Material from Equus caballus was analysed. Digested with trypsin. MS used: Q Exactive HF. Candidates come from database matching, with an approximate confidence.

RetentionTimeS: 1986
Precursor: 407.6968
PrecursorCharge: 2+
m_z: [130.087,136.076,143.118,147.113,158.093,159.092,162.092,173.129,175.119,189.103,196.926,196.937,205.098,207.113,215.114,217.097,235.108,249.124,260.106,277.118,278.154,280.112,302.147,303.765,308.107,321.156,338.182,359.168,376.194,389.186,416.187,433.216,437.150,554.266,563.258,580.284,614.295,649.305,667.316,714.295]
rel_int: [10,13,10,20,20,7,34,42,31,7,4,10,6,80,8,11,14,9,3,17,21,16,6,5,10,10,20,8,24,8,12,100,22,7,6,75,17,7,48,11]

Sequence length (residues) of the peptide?
The peptide has 8 residues.

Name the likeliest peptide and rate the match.
1. FSFGGSGR - firm, 99%

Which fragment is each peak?
175.12: y1
376.19: y4
433.22: y5
580.28: y6
667.32: y7
235.11: b2
158.09: y1-17
215.11: y2-17
302.15: y3-17
359.17: y4-17
416.19: y5-17
563.26: y6-17
649.31: y7-18
217.10: b2-18
207.11: a2
205.10: int(FG)

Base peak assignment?
Peak at m/z 433.216, assigned y5: the last 5 residues (GGSGR), charge 1+.

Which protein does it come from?
Serum amyloid A protein (SAA1, P19857), residues 70 to 77; it is shared, with other genes numbering 5.